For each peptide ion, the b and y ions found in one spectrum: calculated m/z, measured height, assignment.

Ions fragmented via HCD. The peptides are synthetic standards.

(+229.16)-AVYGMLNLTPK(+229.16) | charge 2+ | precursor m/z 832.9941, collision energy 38
• m/z 301.207 i 400 assignment b1
• m/z 376.276 i 220 assignment y1
• m/z 400.276 i 400 assignment b2
• m/z 473.328 i 999 assignment y2
• m/z 563.339 i 170 assignment b3
• m/z 574.376 i 180 assignment y3
• m/z 620.361 i 240 assignment b4
• m/z 687.460 i 60 assignment y4
• m/z 751.401 i 260 assignment b5
• m/z 801.503 i 100 assignment y5
• m/z 864.485 i 190 assignment b6
• m/z 914.587 i 50 assignment y6
• m/z 978.528 i 260 assignment b7
• m/z 1045.628 i 20 assignment y7
• m/z 1091.612 i 140 assignment b8
• m/z 1102.649 i 40 assignment y8
• m/z 1192.660 i 120 assignment b9
• m/z 1265.713 i 50 assignment y9

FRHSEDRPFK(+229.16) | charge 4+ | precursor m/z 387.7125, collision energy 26
• m/z 221.121 i 340 assignment b3++
• m/z 264.638 i 80 assignment b4++
• m/z 304.177 i 290 assignment b2
• m/z 310.151 i 70 assignment b7+++
• m/z 310.702 i 80 assignment y3++
• m/z 329.159 i 60 assignment b5++
• m/z 369.871 i 80 assignment y7+++
• m/z 376.276 i 340 assignment y1
• m/z 386.672 i 80 assignment b6++
• m/z 391.525 i 100 assignment b9+++
• m/z 415.558 i 100 assignment y8+++
• m/z 441.236 i 280 assignment b3
• m/z 446.266 i 759 assignment y5++
• m/z 467.591 i 300 assignment y9+++
• m/z 510.787 i 719 assignment y6++
• m/z 523.344 i 80 assignment y2
• m/z 554.303 i 999 assignment y7++
• m/z 620.397 i 180 assignment y3
• m/z 772.337 i 50 assignment b6

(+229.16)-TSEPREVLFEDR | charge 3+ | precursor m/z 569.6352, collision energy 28
• m/z 175.119 i 90 assignment y1
• m/z 290.146 i 100 assignment y2
• m/z 400.727 i 20 assignment b5++
• m/z 418.250 i 10 assignment b2
• m/z 547.292 i 410 assignment b3
• m/z 566.257 i 20 assignment y4
• m/z 571.324 i 20 assignment b8++
• m/z 580.807 i 999 assignment y9++
• m/z 644.859 i 20 assignment b9++
• m/z 679.341 i 10 assignment y5
• m/z 709.380 i 120 assignment b10++
• m/z 766.893 i 110 assignment b11++
• m/z 907.452 i 10 assignment y7

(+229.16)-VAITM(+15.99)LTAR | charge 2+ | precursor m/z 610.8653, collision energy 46
• m/z 175.119 i 999 assignment y1
• m/z 246.156 i 340 assignment y2
• m/z 329.239 i 709 assignment b1
• m/z 347.204 i 90 assignment y3
• m/z 400.276 i 989 assignment b2
• m/z 460.288 i 150 assignment y4
• m/z 513.360 i 539 assignment b3
• m/z 614.407 i 500 assignment b4
• m/z 761.443 i 30 assignment b5